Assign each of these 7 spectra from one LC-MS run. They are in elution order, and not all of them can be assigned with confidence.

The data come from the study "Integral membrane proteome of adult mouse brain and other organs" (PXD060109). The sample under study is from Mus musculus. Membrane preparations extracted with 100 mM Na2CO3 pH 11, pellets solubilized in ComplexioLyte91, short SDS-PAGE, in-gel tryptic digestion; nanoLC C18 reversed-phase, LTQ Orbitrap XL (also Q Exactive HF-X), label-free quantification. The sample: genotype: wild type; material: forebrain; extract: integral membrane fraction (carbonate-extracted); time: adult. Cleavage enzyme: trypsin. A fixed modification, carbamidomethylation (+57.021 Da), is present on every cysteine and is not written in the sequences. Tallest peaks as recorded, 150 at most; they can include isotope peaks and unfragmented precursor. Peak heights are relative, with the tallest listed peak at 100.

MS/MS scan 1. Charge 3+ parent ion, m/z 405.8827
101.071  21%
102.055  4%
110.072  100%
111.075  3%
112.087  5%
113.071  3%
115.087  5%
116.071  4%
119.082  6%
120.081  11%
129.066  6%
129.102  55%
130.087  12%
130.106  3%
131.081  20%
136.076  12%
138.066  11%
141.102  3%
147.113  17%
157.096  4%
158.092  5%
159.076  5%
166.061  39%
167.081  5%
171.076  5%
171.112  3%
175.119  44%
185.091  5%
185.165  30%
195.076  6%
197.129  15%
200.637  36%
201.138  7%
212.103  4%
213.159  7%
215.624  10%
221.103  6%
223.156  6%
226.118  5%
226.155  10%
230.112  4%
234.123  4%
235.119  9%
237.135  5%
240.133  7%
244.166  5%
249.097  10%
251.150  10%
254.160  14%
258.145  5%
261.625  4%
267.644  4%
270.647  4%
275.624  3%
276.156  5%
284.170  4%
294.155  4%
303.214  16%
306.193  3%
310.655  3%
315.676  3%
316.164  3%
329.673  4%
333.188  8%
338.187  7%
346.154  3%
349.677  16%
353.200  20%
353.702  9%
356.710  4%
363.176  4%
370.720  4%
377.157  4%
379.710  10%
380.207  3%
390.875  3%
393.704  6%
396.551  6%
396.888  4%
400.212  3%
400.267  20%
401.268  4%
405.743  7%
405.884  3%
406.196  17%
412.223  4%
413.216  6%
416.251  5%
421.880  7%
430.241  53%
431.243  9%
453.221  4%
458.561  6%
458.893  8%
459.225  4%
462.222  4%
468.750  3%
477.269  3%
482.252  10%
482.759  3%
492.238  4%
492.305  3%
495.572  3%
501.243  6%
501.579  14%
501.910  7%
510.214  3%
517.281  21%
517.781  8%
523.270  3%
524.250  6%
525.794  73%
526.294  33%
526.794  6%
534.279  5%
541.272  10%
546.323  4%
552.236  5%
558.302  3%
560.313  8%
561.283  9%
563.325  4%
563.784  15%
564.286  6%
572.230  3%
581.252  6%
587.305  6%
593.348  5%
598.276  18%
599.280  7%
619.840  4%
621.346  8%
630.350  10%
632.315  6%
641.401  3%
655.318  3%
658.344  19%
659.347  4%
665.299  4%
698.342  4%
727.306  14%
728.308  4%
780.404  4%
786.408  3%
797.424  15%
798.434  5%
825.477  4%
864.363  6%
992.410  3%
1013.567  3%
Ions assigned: {"110.072": "H immonium", "525.794": "y_10^2", "430.241": "y_4", "175.119": "y_1", "166.061": "b_1", "526.294": "y_10^2+i", "101.071": "Q immonium", "517.281": "y_10-NH3^2", "658.344": "b_6", "797.424": "y_8", "138.066": "a_1", "215.624": "y_4^2", "630.350": "a_6", "541.272": "y_5-NH3", "431.243": "y_4+i", "235.119": "a_2", "333.188": "y_3", "517.781": "y_10-NH3^2+i", "621.346": "int. PRPAAQ", "240.133": "int. PAA", "526.794": "y_10^2+2i", "413.216": "y_4-NH3", "587.305": "b_5", "393.704": "b_7^2", "158.092": "y_1-NH3", "798.434": "y_8+i", "112.087": "R-NH3 immonium", "294.155": "b_5^2", "780.404": "y_8-NH3", "659.347": "b_6+i", "329.673": "b_6^2", "270.647": "y_5-H2O^2", "477.269": "y_9^2", "786.408": "b_7", "316.164": "y_3-NH3", "468.750": "y_9-NH3^2", "558.302": "y_5", "111.075": "H immonium+i", "405.884": "precursor^3", "400.212": "precursor-NH3^3"}
Match: [+27.9949]-HPRPAAQPSAR
How sure: good, 85%
Next best: none

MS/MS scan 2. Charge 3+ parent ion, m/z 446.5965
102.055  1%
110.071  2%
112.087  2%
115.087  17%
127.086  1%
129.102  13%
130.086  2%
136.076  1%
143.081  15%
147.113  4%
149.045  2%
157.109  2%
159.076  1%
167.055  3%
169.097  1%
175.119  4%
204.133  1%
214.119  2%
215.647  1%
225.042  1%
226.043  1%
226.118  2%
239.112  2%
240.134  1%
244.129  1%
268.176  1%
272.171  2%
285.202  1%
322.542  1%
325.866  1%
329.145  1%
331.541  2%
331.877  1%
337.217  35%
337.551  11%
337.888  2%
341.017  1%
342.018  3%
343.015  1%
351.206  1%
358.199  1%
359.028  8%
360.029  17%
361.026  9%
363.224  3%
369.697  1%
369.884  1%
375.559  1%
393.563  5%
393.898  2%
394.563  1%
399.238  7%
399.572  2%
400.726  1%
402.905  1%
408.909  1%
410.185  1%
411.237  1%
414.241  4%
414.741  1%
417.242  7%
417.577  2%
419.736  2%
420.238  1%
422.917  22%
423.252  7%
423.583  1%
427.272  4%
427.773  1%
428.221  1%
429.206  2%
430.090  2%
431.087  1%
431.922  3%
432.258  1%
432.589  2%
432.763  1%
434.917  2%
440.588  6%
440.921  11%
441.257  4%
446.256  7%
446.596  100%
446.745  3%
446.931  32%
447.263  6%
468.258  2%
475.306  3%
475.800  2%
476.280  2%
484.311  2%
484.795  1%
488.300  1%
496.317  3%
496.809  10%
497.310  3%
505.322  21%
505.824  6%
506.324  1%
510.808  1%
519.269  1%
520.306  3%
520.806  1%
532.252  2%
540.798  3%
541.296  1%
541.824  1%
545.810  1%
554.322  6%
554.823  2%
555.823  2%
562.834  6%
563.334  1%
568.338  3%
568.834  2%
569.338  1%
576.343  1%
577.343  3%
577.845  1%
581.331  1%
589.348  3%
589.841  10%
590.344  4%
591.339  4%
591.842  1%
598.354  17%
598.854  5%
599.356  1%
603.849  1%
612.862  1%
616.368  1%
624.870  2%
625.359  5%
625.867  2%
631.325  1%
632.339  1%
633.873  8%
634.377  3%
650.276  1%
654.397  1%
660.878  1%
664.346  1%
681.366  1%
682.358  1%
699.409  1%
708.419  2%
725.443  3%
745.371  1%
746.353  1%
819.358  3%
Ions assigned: {"446.596": "precursor^3", "446.931": "precursor^3+i", "422.917": "y_11^3", "505.322": "y_8^2", "115.087": "a_2", "598.354": "y_10^2", "143.081": "b_2", "440.921": "precursor-NH3^3", "589.841": "y_10-NH3^2", "496.809": "y_8-NH3^2", "633.873": "y_11^2", "399.238": "y_10^3", "423.252": "y_11^3+i", "562.834": "y_9^2", "440.588": "precursor-H2O^3", "554.322": "y_9-NH3^2", "505.824": "y_8^2+i", "447.263": "precursor^3+2i", "598.854": "y_10^2+i", "625.359": "y_11-NH3^2", "175.119": "y_1", "590.344": "y_10-NH3^2+i", "441.257": "precursor-NH3^3+i", "634.377": "y_11^2+i", "497.310": "y_8-NH3^2+i", "589.348": "y_10-H2O^2", "725.443": "y_6", "363.224": "y_6^2", "496.317": "y_8-H2O^2", "157.109": "y_1-H2O", "399.572": "y_10^3+i", "272.171": "y_2", "625.867": "y_11-NH3^2+i", "214.119": "b_3", "112.087": "R-NH3 immonium", "708.419": "y_6-NH3", "554.823": "y_9-NH3^2+i", "624.870": "y_11-H2O^2", "432.763": "y_7-NH3^2", "563.334": "y_9^2+i", "423.583": "y_11^3+2i", "599.356": "y_10^2+2i", "375.559": "y_9^3", "329.145": "b_4", "506.324": "y_8^2+2i"}
Match: AAADKRPTVRPR
How sure: firm, 99%
Next best: none

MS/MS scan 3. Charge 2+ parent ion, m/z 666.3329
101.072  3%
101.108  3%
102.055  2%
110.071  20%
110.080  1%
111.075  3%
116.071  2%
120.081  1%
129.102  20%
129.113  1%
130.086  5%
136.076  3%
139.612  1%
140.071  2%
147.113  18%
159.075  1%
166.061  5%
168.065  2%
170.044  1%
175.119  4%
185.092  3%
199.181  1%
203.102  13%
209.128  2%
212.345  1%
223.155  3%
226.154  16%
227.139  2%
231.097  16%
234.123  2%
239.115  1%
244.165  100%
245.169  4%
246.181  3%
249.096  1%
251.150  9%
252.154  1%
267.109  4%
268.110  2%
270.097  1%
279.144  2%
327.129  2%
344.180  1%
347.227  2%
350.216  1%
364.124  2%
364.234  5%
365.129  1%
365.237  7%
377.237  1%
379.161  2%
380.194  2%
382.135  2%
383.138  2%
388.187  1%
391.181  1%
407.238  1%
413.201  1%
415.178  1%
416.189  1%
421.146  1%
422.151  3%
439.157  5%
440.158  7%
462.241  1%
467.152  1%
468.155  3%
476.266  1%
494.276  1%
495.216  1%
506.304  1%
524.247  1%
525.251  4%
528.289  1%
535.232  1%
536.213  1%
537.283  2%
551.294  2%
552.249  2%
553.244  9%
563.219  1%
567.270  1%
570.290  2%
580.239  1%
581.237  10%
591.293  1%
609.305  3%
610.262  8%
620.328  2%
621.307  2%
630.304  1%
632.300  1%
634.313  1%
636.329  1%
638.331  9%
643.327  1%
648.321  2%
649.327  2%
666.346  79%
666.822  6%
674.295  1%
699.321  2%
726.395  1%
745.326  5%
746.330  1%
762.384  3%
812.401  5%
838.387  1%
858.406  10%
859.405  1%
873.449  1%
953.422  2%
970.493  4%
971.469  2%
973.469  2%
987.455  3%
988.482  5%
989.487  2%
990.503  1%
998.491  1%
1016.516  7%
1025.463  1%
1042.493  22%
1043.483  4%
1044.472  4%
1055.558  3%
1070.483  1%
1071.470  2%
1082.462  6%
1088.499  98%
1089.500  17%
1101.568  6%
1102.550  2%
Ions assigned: {"244.165": "y_2", "1088.499": "b_9", "129.102": "y_1-H2O", "147.113": "y_1", "1089.500": "b_9+i", "231.097": "b_2", "226.154": "y_2-H2O", "203.102": "a_2", "1101.568": "y_9", "988.482": "y_8", "130.086": "y_1-NH3", "245.169": "y_2+i", "762.384": "b_6", "101.108": "K immonium", "327.129": "int. PND", "227.139": "y_2-NH3", "973.469": "b_8", "1071.470": "b_9-NH3", "570.290": "y_5", "551.294": "y_9^2", "989.487": "y_8+i", "102.055": "E immonium", "971.469": "y_8-NH3", "873.449": "y_7", "129.113": "R immonium", "1070.483": "b_9-H2O", "726.395": "y_6", "344.180": "b_3", "120.081": "F immonium"}
Match: TEIS[+27.9949]FRPNDPK
How sure: good, 90%
Next best: none

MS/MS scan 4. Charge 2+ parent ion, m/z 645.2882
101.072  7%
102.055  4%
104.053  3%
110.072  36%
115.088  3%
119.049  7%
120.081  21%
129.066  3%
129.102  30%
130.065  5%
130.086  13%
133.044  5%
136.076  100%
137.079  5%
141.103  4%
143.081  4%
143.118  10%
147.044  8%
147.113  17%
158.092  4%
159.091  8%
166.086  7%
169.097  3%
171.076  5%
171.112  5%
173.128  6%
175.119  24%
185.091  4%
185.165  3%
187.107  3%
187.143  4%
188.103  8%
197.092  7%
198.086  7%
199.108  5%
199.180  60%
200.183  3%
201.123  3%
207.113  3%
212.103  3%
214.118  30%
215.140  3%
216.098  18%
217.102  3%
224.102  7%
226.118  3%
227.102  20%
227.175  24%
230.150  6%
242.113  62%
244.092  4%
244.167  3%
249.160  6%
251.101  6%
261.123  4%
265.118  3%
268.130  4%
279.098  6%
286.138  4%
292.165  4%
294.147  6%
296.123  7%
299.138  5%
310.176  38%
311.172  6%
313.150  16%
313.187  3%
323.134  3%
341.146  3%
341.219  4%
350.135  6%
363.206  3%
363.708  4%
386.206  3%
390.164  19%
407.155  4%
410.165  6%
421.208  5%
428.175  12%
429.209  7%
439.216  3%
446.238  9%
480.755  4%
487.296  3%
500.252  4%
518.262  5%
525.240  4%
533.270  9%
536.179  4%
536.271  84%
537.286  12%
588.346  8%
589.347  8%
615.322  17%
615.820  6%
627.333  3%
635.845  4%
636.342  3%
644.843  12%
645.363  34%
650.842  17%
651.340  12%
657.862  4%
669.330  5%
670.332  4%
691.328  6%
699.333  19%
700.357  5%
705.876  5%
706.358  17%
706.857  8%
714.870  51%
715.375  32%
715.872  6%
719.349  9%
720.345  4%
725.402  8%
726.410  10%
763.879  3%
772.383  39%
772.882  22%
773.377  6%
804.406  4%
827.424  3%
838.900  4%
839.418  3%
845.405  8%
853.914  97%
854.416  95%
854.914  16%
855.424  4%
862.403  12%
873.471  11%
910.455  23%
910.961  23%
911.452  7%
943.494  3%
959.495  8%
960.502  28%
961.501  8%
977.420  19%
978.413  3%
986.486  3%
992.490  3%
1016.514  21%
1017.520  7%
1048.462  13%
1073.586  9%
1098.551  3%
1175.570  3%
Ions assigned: {"136.076": "Y immonium", "536.271": "y_4", "242.113": "b_2", "310.176": "y_2", "214.118": "a_2", "129.102": "y_1-H2O", "390.164": "int. YPE", "977.420": "y_7", "699.333": "y_5", "147.113": "y_1", "313.150": "b_3", "1048.462": "y_8", "130.086": "y_1-NH3", "428.175": "b_4", "862.403": "y_6", "224.102": "b_2-H2O", "296.123": "b_3-NH3", "350.135": "int. ADY", "410.165": "b_4-H2O", "421.208": "y_3-H2O", "518.262": "y_4-H2O", "137.079": "Y immonium+i", "102.055": "E immonium", "286.138": "int. VAD", "292.165": "y_2-H2O", "439.216": "y_3"}
Match: [+27.9949]-NVADYYPEYK
How sure: good, 85%
Next best: none

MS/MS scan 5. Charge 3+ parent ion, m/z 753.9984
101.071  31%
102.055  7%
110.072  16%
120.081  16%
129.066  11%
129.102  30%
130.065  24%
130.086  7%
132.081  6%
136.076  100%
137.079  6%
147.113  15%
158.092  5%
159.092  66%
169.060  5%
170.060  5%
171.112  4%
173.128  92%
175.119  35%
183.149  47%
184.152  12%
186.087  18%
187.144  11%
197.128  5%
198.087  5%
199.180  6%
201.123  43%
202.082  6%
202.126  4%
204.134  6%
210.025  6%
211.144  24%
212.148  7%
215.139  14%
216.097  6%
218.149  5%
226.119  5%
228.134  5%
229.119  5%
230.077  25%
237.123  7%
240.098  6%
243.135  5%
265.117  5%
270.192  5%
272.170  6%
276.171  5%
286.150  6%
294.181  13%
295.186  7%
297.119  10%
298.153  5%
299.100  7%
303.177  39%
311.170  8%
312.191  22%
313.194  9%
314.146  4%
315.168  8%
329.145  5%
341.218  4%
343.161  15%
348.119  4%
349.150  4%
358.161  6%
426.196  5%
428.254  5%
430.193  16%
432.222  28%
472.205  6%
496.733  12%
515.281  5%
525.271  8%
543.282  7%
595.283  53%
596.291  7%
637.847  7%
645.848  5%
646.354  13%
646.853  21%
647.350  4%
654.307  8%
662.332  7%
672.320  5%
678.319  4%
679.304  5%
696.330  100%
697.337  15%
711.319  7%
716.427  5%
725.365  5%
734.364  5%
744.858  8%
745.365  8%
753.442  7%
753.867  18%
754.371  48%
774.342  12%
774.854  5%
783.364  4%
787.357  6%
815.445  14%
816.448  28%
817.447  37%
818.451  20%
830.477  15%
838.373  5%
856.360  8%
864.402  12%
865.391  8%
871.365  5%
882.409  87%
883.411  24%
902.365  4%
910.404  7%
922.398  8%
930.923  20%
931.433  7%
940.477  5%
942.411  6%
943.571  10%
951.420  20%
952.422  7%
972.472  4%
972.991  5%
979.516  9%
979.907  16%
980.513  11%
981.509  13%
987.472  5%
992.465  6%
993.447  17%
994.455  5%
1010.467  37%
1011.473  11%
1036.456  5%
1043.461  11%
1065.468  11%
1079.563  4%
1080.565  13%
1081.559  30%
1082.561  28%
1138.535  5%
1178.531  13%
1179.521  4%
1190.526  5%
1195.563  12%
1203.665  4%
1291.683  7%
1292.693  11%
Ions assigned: nothing assigned
Match: unassigned

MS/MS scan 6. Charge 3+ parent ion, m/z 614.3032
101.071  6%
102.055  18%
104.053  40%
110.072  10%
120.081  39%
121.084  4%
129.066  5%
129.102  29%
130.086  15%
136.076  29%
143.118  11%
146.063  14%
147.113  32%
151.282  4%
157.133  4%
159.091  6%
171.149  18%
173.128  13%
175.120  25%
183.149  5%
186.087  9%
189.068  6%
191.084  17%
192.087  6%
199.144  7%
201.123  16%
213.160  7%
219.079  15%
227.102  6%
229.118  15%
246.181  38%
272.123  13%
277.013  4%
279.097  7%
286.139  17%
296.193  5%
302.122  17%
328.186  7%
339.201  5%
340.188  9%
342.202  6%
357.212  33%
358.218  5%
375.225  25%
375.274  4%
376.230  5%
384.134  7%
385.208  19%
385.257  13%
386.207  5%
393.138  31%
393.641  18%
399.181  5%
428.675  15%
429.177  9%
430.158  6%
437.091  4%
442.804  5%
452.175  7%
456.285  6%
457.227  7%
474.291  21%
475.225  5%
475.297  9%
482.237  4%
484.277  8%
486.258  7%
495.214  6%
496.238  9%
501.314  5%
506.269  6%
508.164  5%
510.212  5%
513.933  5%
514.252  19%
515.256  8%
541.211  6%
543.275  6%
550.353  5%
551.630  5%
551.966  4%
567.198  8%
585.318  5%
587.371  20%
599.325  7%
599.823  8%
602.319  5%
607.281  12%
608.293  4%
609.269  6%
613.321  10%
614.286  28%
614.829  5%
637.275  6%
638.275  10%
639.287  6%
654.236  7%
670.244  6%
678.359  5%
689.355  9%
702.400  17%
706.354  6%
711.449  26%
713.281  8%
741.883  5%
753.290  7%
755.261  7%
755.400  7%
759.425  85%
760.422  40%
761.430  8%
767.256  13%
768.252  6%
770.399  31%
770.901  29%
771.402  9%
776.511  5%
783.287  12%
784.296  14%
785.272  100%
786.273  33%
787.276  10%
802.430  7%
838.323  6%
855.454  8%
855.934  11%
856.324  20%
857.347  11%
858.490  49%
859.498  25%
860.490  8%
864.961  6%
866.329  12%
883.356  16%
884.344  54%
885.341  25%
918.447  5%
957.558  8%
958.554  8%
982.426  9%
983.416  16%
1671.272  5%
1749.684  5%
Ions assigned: {"785.272": "b_7", "759.425": "y_7", "884.344": "b_8", "858.490": "y_8", "760.422": "y_7+i", "104.053": "M immonium", "246.181": "y_2", "357.212": "y_3-H2O", "786.273": "b_7+i", "147.113": "y_1", "129.102": "y_1-H2O", "885.341": "b_8+i", "375.225": "y_3", "859.498": "y_8+i", "474.291": "y_4", "587.371": "y_5", "385.208": "int. VGDL", "102.055": "E immonium", "171.149": "int. VV-CO", "702.400": "y_6", "286.139": "int. GDL", "191.084": "a_2", "983.416": "b_9", "201.123": "int. SI", "229.118": "int. DL", "130.086": "y_1-NH3", "219.079": "b_2", "173.128": "int. SI-CO", "272.123": "int. VGD", "767.256": "b_7-H2O", "866.329": "b_8-H2O", "787.276": "b_7+2i", "186.087": "int. NA", "689.355": "y_13-H2O^2", "475.297": "y_4+i", "958.554": "y_9+i", "957.558": "y_9", "761.430": "y_7+2i", "457.227": "int. DLVE", "328.186": "int. DLV", "199.144": "int. VV", "452.175": "int. INAE[+23.9581]", "213.160": "int. LV", "456.285": "y_4-H2O", "342.202": "int. LVE", "768.252": "b_7-H2O+i", "670.244": "b_6", "192.087": "a_2+i", "376.230": "y_3+i", "358.218": "y_3-H2O+i", "608.293": "precursor-H2O^3"}
Match: MSINAEDVVVGDLVEVK, carrying an aluminium ion in place of three protons (+23.958 Da) at an undetermined site
How sure: good, 90%
Next best: none

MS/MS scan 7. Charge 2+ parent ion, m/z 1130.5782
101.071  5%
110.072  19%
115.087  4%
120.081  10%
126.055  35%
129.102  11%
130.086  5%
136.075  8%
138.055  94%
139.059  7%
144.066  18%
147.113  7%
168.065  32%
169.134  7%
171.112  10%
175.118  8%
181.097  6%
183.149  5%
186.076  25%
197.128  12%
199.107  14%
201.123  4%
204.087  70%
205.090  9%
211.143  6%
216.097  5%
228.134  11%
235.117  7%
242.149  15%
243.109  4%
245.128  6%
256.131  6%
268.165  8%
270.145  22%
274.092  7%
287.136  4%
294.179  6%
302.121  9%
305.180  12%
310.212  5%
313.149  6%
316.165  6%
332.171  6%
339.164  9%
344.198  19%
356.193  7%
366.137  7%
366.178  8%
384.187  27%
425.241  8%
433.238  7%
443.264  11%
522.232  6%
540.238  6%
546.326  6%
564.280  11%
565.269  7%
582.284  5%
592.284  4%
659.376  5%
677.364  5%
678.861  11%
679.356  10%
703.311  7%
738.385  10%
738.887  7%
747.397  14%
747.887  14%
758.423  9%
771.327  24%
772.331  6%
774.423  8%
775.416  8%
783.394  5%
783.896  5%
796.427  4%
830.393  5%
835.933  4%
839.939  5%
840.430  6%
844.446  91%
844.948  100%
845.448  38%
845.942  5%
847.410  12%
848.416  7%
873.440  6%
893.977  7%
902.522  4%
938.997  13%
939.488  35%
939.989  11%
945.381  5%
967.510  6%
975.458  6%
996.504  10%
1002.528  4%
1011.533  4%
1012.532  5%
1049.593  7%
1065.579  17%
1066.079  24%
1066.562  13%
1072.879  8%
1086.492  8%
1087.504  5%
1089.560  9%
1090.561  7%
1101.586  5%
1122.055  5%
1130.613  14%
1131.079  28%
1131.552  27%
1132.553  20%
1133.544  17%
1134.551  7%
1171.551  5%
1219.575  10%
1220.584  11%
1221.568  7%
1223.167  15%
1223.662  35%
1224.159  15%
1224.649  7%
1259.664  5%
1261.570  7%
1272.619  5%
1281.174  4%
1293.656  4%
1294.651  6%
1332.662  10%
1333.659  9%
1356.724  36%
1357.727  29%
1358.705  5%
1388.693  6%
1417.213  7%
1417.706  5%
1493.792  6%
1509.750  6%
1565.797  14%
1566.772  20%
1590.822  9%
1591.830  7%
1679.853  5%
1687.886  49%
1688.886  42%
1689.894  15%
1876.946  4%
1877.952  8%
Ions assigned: {"384.187": "b_3", "270.145": "b_2", "242.149": "a_2", "1565.797": "y_14", "938.997": "y_17^2", "305.180": "y_3", "564.280": "b_5-H2O", "129.102": "y_1-H2O", "120.081": "F immonium", "774.423": "y_7", "1877.952": "y_17+i", "366.178": "b_3-H2O", "356.193": "a_3", "565.269": "b_5-NH3", "1049.593": "y_9", "433.238": "y_4", "147.113": "y_1", "1294.651": "y_11+i", "546.326": "y_5", "677.364": "b_6-H2O", "582.284": "b_5", "101.071": "Q immonium", "783.394": "y_14^2", "130.086": "y_1-NH3", "1122.055": "precursor-NH3^2", "783.896": "y_14^2+i", "839.939": "y_15^2", "1293.656": "y_11", "201.123": "y_2-NH3", "1876.946": "y_17", "902.522": "y_8"}
Match: [+27.9949]-QINPTLGSQEDFKDLLQSAK
How sure: tentative, 40%
Next best: none